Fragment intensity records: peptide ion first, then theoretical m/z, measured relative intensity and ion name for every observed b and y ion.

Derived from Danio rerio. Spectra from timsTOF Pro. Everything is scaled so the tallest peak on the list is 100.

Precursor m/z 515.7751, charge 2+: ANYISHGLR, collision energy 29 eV
845.463|36 [y7]
743.347|16 [b7]
682.399|16 [y6]
569.315|92 [y5]
482.283|100 [y4]
349.151|45 [b3]
345.224|59 [y3]
288.203|41 [y2]

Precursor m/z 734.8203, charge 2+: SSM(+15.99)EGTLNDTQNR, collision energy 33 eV
1147.534|15 [y10]
1052.420|19 [b10]
1018.491|93 [y9]
860.422|59 [y7]
747.338|100 [y6]
609.218|19 [b6]
417.220|81 [y3]

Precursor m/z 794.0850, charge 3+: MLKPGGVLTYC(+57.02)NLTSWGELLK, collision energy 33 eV
1220.617|17 [b11]
1160.631|19 [y10]
1060.586|18 [b10]
1046.588|41 [y9]
1004.514|14 [y18(2+)]
933.504|18 [y8]
898.966|28 [y15(2+)]
897.523|9 [b9]
849.432|30 [y14(2+)]
832.456|37 [y7]
796.475|33 [b8]
774.899|30 [b14(2+)]
745.424|59 [y6]
742.366|65 [y12(2+)]
724.375|24 [b13(2+)]
683.391|18 [b7]
667.833|40 [b12(2+)]
660.834|82 [y11(2+)]
610.812|28 [b11(2+)]
584.323|23 [b6]
580.819|41 [y10(2+)]
559.345|77 [y5]
530.797|46 [b10(2+)]
527.301|43 [b5]
523.798|47 [y9(2+)]
502.324|24 [y4]
470.280|30 [b4]
467.256|36 [y8(2+)]
449.265|100 [b9(2+)]
398.741|55 [b8(2+)]
373.281|62 [y3]
373.227|56 [b3]
373.216|21 [y6(2+)]
292.665|67 [b6(2+)]
260.197|50 [y2]